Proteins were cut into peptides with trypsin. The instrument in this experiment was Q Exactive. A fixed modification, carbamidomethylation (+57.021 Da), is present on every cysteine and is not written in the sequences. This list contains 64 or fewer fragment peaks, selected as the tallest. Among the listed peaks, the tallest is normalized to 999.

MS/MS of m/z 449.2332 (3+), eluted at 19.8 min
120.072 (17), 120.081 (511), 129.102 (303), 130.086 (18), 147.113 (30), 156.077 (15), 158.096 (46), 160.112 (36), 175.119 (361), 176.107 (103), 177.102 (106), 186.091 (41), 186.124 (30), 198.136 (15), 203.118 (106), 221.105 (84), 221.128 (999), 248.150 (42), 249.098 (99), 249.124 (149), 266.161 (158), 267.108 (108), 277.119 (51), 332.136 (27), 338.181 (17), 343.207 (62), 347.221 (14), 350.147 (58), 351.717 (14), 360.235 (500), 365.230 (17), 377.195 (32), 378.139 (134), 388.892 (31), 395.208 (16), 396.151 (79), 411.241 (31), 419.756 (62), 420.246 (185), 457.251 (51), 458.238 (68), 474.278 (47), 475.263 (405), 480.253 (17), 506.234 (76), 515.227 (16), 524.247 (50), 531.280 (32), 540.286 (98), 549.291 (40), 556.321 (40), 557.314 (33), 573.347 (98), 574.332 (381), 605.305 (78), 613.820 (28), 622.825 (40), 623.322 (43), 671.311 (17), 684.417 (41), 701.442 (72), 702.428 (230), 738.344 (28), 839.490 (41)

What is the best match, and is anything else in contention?
TFEEHKVN[Deamidated]GKR, 99%

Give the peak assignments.
a2 = 221.128, immonium F = 120.081, y3 = 360.235, y4 = 475.263, y5 = 574.332, y1 = 175.119, y6 = 702.428, y7²⁺ = 420.246, HK internal = 266.161, b2 = 249.124, EEH-H2O internal = 378.139, EH internal = 267.108, EH-H2O internal = 249.098, y9-H2O²⁺ = 540.286, EEH internal = 396.151, y4-NH3 = 458.238, y3-NH3 = 343.207, y4-H2O = 457.251, FE internal = 277.119, EEHK internal = 524.247, y10²⁺ iso1 = 623.322, y7 = 839.490, y10²⁺ = 622.825, y9²⁺ = 549.291, EHK-H2O internal = 377.195, GK internal = 186.124, y10-H2O²⁺ = 613.820, HKV internal = 365.230, EHK internal = 395.208, y6²⁺ = 351.717

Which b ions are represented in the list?
b2.